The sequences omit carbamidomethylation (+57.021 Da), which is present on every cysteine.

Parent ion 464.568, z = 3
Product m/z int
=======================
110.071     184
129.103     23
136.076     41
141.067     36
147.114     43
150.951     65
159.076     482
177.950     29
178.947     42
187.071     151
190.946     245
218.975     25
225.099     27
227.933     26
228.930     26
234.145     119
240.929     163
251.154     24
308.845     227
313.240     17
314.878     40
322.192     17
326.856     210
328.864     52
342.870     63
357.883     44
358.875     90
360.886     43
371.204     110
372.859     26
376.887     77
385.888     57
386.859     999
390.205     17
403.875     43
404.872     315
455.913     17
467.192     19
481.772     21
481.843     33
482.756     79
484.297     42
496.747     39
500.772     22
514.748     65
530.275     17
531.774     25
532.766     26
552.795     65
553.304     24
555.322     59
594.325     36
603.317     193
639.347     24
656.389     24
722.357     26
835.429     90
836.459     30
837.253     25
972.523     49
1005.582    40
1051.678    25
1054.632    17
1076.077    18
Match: DATERYTALHSK (99%)
Mods: none
Calculated monoisotopic mass: 1390.6841 Da
Bond coverage: 6 of 11
Order not fixed by the main ion series: D1-A2, E4-T7, A8-L9
Annotation: imm H at 110.071 | y1-H2O at 129.103 | imm Y at 136.076 | y1 at 147.114 | a2 at 159.076 | b2 at 187.071 | y2 at 234.145 | y3 at 371.204 | y9(2+) at 552.795 | y5 at 555.322 | y10(2+) at 603.317 | y6-NH3 at 639.347

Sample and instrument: Sample species: Homo sapiens. Proteolysis was carried out with trypsin. Fragmented using HCD.